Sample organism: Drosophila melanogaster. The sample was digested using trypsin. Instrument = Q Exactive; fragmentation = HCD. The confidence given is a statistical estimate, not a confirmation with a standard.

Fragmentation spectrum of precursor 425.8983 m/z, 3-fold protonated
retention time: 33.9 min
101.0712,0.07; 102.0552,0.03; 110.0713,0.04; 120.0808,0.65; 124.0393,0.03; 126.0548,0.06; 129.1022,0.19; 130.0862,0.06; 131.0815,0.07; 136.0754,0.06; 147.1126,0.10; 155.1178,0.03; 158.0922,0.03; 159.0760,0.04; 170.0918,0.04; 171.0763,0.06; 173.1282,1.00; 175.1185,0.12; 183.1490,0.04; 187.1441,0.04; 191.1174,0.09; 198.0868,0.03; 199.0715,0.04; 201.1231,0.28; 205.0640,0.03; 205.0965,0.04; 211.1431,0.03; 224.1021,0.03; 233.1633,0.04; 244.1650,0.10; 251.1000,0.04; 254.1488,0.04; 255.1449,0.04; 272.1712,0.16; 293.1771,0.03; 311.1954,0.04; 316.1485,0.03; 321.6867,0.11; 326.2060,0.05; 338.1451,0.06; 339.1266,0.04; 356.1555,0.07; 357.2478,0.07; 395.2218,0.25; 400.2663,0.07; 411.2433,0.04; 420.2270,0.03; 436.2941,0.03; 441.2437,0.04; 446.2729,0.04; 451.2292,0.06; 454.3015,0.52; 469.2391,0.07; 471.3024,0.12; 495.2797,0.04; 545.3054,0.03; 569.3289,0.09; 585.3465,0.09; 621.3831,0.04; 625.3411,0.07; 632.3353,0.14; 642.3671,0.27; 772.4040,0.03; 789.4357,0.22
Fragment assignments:
ion	m/z
y1 +R	175.1185
y2 +P	272.1712
y3 +K	400.2663
y4 +A	471.3024
y5 +N	585.3465
y5++	293.1771
y6 +G	642.3671
y6++	321.6867
y7 +F	789.4357
y7++	395.2218
y9++ +SI	495.2797
y1-NH3	158.0922
y2-NH3	255.1449
y6-NH3	625.3411
y7-NH3	772.4040
b2-H2O	198.0868
b2-NH3	199.0715
b4-H2O	356.1555
b5-H2O	469.2391
a1	101.0712
precursor-NH3+++	420.2270
F immonium	120.0808
Putative peptide: QSASIFGNAKPR (prob. 99%)
Mods: none
Calculated mass: 1274.6731 Da
Error: -0.0 ppm
Share of listed intensity explained: 40%
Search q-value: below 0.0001